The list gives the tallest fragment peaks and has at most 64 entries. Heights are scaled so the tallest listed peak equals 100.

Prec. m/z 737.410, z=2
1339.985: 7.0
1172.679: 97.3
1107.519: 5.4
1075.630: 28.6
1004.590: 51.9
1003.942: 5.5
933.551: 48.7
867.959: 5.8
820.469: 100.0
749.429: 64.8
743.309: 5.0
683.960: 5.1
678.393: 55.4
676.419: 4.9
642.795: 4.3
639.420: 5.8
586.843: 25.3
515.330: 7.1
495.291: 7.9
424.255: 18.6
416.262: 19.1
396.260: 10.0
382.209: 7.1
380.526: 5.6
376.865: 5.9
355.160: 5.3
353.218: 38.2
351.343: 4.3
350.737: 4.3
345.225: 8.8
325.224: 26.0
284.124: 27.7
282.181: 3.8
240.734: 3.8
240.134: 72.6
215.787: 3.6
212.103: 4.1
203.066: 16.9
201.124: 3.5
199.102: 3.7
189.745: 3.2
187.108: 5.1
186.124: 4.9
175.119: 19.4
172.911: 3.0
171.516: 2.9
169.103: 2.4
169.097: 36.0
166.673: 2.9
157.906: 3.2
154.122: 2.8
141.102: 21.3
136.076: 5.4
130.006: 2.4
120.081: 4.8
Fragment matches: y1 +R at 175.12 | y3 +AV at 345.23 | y4 +A at 416.26 | y5 +V at 515.33 | y6 +Y at 678.39 | y7 +A at 749.43 | y8 +A at 820.47 | y9 +L at 933.55 | y10 +A at 1004.59 | y11 +A at 1075.63 | y12 +P at 1172.68 | y12^2 at 586.84 | b2 +DS at 203.07 | b3-H2O at 284.12 | PA-CO internal at 141.10 | PA internal at 169.10 | SV internal at 187.11 | PAA internal at 240.13 | PAAL internal at 353.22 | PAALA internal at 424.26 | PAALAA internal at 495.29 | Imm-Y at 136.08
Candidate: DSVPAALAAYVAAVR, probability 99%
Molecular formula: C66H108N18O20
Theoretical neutral mass: 1472.7987 Da
Bonds covered: 12 of 14
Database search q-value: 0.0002
Species: Candidatus Thiodictyon

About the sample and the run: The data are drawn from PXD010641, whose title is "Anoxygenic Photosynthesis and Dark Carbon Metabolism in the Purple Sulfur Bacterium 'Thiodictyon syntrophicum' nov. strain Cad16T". The sample material stems from Candidatus Thiodictyon syntrophicum str. Cad16. Experimental condition: strain: Cad16T; genome: GCA_002813775.1; material: cells from in situ dialysis bag culture; medium: autotrophic Pfennig's medium II; setting: Lake Cadagno chemocline, in situ. Enzyme: trypsin. Precursors were fragmented using HCD; instrument: Q Exactive.